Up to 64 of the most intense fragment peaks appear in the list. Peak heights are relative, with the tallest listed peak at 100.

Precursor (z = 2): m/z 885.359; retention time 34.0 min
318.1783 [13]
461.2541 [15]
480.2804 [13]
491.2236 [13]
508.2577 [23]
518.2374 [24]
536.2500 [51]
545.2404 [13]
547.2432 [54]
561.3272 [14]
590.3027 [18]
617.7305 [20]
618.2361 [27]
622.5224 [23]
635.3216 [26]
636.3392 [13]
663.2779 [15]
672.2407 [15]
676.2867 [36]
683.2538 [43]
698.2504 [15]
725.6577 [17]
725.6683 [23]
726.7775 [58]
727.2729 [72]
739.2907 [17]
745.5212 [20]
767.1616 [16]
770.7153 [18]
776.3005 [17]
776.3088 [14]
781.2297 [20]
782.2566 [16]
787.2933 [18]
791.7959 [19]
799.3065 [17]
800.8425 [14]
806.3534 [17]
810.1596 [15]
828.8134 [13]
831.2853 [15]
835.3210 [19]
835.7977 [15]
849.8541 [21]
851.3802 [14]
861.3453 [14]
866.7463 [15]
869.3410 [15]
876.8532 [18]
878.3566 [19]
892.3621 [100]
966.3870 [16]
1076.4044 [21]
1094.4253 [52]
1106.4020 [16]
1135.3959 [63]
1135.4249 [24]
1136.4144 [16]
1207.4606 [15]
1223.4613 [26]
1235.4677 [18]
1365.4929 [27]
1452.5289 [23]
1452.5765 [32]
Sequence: AFVSMVY[Phospho]SEEGAEDR (99%)
Molecular formula: C72H109N18O30PS
Share of listed intensity explained: 55%
Bonds covered: 9 of 14
Protein: Structural maintenance of chromosomes protein 1A (SMC1A, Q14683)
Taxon: Homo sapiens
Precursor neutral mass: 1768.703 Da
Order not shown by the fragments: S8-E9, G11-R15
Marked peaks: 547.2432: y5; 676.2867: y6; 892.3621: y8; 1135.3959: y9; 617.7305: y10(2+); 1365.4929: y11; 683.2538: y11(2+); 1452.5289: y12; 726.7775: y12(2+); 776.3088: y13(2+); 849.8541: y14(2+); 318.1783: b3; 536.2500: b5; 635.3216: b6; 878.3566: b7; 1094.4253: b9; 1223.4613: b10; 518.2374: b5-H2O; 1076.4044: b9-H2O; 508.2577: a5; 876.8532: parent-NH3(2+); 618.2361: y10(2+) 13C; 727.2729: y12(2+) 13C

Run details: The sample originates from Homo sapiens. Conditions of this sample: strain: HEK293T; material: cell lysate; extract: TiO2 phosphopeptide enrichment. Digestion enzyme: trypsin.